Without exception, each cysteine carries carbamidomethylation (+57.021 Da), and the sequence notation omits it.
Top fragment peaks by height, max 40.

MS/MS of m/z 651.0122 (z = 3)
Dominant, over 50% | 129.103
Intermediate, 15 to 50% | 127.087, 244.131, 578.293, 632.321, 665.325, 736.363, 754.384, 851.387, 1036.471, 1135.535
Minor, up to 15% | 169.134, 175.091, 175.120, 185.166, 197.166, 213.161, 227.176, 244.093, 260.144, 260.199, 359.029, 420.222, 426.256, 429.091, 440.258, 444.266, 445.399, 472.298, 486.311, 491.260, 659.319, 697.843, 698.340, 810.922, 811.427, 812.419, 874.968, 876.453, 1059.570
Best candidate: AMKILMKVGQDASSAGSTR (99%)
Modified residues: none
Elemental formula: C80H143N25O27S2
Calculated monoisotopic mass: 1950.0027 Da
Precursor mass error: +6.2 ppm
Explained intensity: 65%
Protein match: Ephrin-B2 (EFNB2, P52799)
Residues: 157-175
Organism: Homo sapiens
Precursor neutral mass: 1950.015 Da
Stretches of unproven order: A1-M2, G9-Q10, G16-T18
Annotated peaks: 175.091 = a_2 | 175.120 = y_1 | 227.176 = int(IL) | 244.093 = int(QD) | 260.144 = int(MK) | 420.222 = y_4 | 426.256 = b_4-H2O | 444.266 = b_4 | 472.298 = int(LMKV) | 486.311 = int(MKIL) | 491.260 = y_5 | 578.293 = y_6 | 632.321 = y_13²⁺ | 665.325 = y_7 | 697.843 = y_14²⁺ | 698.340 = y_14²⁺ isotope | 736.363 = y_8 | 754.384 = y_15²⁺ | 810.922 = y_16²⁺ | 811.427 = y_16²⁺ isotope | 851.387 = y_9 | 874.968 = y_17²⁺ | 1036.471 = y_11 | 1135.535 = y_12

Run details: Derived from Homo sapiens. The digesting enzyme was trypsin. Fragmentation used: HCD.